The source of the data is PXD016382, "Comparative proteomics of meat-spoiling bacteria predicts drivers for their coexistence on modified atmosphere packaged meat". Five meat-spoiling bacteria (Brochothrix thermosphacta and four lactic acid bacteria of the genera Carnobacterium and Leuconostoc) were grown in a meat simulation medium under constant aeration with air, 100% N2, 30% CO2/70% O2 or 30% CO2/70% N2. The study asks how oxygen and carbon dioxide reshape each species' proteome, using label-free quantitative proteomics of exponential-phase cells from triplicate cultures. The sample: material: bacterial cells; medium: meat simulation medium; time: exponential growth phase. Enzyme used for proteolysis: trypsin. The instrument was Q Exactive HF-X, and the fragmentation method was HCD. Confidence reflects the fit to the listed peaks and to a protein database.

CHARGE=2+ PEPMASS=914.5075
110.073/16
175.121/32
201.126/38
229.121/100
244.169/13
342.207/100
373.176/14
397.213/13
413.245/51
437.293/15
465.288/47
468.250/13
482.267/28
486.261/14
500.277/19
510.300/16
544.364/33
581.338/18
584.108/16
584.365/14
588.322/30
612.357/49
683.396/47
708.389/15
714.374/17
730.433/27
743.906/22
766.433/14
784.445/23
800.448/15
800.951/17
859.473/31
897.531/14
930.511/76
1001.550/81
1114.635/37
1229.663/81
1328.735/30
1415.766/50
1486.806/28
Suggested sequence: DLLASVDLAAEADQLKR, 99%
Elemental formula: C78H134N22O28; Precursor error: +14.6 ppm; Intensity explained: 73%; Precursor neutral mass: 1827.000 Da; Order not fixed by the main ion series: D1-L2, A12-D13, Q14-K16
Annotated peaks: y1 (175.121), a2 (201.126), b2 (229.121), b3 (342.207), ASVD internal (373.176), b4 (413.245), b5-18 (482.267), b5 (500.277), y4 (544.364), b6-18 (581.338), y13^2 (708.389), b7 (714.374), y6 (730.433), y14^2 (743.906), y15^2 (800.448), y15^2+i (800.951), y7 (859.473), y8 (930.511), y9 (1001.550), y10 (1114.635), y11 (1229.663), y12 (1328.735), y13 (1415.766), y14 (1486.806)